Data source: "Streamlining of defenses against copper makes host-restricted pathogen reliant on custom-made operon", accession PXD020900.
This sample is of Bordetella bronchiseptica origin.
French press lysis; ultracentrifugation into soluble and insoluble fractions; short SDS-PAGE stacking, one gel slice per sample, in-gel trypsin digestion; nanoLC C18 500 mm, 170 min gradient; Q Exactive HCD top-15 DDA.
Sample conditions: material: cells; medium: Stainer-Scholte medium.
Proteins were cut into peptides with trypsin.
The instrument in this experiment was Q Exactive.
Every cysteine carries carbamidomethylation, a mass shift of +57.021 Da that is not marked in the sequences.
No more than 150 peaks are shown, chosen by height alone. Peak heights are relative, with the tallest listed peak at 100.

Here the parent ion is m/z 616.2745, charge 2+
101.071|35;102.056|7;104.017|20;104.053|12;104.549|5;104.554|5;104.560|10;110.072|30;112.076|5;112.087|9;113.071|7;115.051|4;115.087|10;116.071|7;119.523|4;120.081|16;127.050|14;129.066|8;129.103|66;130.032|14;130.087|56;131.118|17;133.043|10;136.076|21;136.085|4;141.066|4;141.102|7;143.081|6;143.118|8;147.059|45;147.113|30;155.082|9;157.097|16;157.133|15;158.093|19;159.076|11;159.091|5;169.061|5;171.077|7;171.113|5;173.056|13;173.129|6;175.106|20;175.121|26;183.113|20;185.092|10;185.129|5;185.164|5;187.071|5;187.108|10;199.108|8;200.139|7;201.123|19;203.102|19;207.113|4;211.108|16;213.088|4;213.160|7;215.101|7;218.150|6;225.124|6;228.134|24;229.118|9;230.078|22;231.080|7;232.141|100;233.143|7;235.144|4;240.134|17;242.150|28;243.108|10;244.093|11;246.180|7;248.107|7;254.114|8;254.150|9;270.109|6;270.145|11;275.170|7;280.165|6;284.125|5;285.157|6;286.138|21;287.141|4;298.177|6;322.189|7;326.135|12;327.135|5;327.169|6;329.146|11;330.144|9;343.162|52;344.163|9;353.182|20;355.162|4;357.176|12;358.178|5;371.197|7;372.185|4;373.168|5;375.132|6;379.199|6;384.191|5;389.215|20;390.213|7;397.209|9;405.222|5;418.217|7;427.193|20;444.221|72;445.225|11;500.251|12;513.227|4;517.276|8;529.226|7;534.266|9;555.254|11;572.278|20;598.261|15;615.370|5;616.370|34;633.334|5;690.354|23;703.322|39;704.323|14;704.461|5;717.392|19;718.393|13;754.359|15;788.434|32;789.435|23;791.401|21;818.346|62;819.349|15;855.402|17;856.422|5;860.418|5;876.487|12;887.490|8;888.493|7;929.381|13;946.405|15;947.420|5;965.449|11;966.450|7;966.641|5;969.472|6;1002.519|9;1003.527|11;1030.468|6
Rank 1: GDLQDMQPDGR (almost certain, 99%)
Modified residues: none; Chemical formula: C48H78N16O20S; Theoretical neutral mass: 1230.5299 Da; Bonds covered: 8 of 10; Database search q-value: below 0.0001; From protein: Large ribosomal subunit assembly factor BipA (typA, A0ABR4RCL0); Observed mass: 1230.534 Da; Residues whose order the peaks leave open: G1-D2, P8-D9
Peak assignments:
Q immonium 101.071
M immonium 104.053
R-NH3 immonium 112.087
y1-NH3 158.093
b2 173.056
y1 175.121
y2 232.141
y2+i 233.143
internal PDG 270.109
b3 286.138
b3+i 287.141
y3-NH3 330.144
y6-H2O(2+) 343.162
internal DLQ 357.176
internal DLQ+i 358.178
internal QDM 375.132
y4-NH3 427.193
y4 444.221
y4+i 445.225
b5 529.226
y5-NH3 555.254
y5 572.278
y6 703.322
y6+i 704.323
y7 818.346
y7+i 819.349
y8-NH3 929.381
y8 946.405
Probable co-eluting peptide: INDVASLQNGAK, charge 2, m/z 615.33; its peaks: y1 147.113, y2 218.150, b2 228.134, y3 275.170, y4 389.215, y5 517.276, y7 717.392, y9 887.490, y10 1002.519